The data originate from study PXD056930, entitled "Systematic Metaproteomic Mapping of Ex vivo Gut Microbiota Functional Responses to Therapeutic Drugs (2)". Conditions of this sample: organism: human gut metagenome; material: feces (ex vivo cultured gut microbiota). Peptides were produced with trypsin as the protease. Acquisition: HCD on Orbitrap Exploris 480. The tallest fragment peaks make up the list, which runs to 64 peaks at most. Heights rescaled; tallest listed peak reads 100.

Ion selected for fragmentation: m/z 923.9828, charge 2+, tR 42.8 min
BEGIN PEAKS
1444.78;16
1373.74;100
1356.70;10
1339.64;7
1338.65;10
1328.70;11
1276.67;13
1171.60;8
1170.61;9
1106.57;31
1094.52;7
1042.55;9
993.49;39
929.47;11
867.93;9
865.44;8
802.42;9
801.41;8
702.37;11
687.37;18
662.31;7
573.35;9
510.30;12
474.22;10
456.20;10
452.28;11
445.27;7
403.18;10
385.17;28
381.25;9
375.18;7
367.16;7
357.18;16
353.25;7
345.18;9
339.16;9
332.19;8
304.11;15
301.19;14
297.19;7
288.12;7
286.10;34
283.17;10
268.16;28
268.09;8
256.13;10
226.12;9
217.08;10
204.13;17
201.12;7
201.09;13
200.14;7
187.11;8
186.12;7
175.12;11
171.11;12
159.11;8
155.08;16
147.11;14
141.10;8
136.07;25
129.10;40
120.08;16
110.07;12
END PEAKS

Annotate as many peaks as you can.
147.11  y1+
204.13  y2+
332.19  y3+
445.27  y4+
702.37  y6+
865.44  y7+
993.49  y9+
1106.57  y10+
1276.67  y12+
1373.74  y13+
687.37  y13++
1444.78  y14+
217.08  b2+
304.11  b3+
403.18  b4+
474.22  b5+
129.10  y1-H2O+
186.12  y2-H2O+
187.11  y2-NH3+
1356.70  y13-NH3+
286.10  b3-H2O+
385.17  b4-H2O+
456.20  b5-H2O+
155.08  int. PG
171.11  int. VA
226.12  int. APG
268.16  int. VAP
345.18  int. SSVA
381.25  int. PGLL
452.28  int. PGLLA
136.07  imm(Y)

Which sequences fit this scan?
1) ESSVAPGLLAGYEQLQGK (very high, 99%)

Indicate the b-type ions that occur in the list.
b2, b3, b4 and b5.

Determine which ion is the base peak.
At m/z 1373.74: y13+, corresponding to the last 13 residues (PGLLAGYEQLQGK), charge 1+.